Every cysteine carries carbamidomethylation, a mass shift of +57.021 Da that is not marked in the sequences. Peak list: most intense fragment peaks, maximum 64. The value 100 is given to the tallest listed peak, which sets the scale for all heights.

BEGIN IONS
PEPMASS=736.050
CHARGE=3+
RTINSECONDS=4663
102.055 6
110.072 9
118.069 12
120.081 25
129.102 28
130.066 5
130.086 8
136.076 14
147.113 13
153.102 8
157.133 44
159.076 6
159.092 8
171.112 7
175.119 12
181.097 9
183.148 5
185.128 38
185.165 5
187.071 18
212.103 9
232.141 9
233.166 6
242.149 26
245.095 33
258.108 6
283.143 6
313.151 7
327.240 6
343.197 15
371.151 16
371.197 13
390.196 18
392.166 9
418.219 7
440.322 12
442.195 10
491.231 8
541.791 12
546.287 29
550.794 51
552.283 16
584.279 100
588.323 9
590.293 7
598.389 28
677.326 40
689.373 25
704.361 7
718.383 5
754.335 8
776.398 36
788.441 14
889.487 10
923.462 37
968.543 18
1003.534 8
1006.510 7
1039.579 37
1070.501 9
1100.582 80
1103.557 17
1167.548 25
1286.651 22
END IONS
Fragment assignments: 147.113 y1 | 390.196 y3 | 546.287 y5 | 677.326 y6 | 776.398 y7 | 923.462 y8 | 1070.501 y9 | 1167.548 y10 | 584.279 y10^2 | 327.240 b3 | 440.322 b4 | 598.389 b6 | 968.543 b10 | 1039.579 b11 | 129.102 y1-18 | 130.086 y1-17 | 130.066 y2-17^2 | 552.283 y10-64^2 | 1103.557 precursor^2 | 258.108 internal-ADA | 392.166 internal-PM(ox)F | 442.195 internal-PSADA | 491.231 internal-PM(ox)FV | 102.055 immonium E | 120.081 immonium F
Possible identities: {"KVVISAPSADAPM(ox)FVMGVNEK": "very high"}
Theoretical neutral mass: 2205.1174 Da
Cleavages seen: 12 of 20
Observed mass: 2205.128 Da

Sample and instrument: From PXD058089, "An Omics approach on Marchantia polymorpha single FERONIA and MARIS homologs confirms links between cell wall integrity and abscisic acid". Source organism: Marchantia polymorpha. Sample details: run type: fraction series; material: thallus with rhizoids; pooled conditions: Tak-1, Tak-2, Mpfer-1, Mpmri-1; extract: strong cation exchange fractionation; fraction: SCX fraction 8. Enzymatic digestion was performed using trypsin. Spectra from Q Exactive Plus, fragmentation method HCD.